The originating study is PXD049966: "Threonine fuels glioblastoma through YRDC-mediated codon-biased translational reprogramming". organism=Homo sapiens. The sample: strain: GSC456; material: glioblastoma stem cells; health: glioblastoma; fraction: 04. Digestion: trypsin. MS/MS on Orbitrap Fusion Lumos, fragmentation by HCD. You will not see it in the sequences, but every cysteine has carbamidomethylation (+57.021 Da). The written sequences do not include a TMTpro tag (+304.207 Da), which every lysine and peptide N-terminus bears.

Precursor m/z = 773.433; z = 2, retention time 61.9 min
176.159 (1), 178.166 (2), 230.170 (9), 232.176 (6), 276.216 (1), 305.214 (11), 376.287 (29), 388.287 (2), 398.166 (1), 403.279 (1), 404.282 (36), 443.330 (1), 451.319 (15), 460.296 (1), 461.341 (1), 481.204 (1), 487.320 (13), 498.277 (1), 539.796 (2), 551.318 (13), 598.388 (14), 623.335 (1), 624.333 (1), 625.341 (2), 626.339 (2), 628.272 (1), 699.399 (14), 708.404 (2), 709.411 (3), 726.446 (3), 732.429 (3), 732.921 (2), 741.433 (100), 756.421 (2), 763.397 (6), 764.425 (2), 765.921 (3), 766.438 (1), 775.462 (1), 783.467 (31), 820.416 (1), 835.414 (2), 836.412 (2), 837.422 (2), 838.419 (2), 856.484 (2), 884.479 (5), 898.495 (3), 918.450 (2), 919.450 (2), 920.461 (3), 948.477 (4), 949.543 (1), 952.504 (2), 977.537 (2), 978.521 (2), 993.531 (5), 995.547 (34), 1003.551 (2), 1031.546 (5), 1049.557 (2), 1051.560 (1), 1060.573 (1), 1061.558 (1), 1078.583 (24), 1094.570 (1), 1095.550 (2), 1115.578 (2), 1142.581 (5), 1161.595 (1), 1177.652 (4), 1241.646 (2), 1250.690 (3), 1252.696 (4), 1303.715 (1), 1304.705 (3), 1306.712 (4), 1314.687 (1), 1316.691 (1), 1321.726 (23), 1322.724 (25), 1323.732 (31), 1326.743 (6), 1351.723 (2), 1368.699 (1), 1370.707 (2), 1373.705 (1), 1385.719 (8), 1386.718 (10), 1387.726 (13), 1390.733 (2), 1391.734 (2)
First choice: VM[Oxidation]PDGQFK
Estimated confidence: 99%
Chemical formula: C57[13C]14H114N12[15N]4O19S
Source protein: Peroxiredoxin-1 (PRDX1, Q06830)
Observed mass: 1544.851 Da
Order taken from the database: none
Interpreted peaks: 451.32 (y1+), 598.39 (y2+), 726.45 (y3+), 783.47 (y4+), 898.50 (y5+), 995.55 (y6+), 498.28 (y6++), 1142.58 (y7+), 404.28 (b1+), 551.32 (b2+), 763.40 (b4+), 820.42 (b5+), 948.48 (b6+), 1095.55 (b7+), 766.44 (y4-NH3+), 977.54 (y6-H2O+), 978.52 (y6-NH3+), 1078.58 (y7-CH4SO+), 487.32 (b2-CH4SO+), 699.40 (b4-CH4SO+), 756.42 (b5-CH4SO+), 884.48 (b6-CH4SO+), 1031.55 (b7-CH4SO+), 376.29 (a1+), 741.43 (precursor-CH4SO++), 764.43 (precursor-H2O++), 398.17 (int PDGQ), 305.21 (intact tag)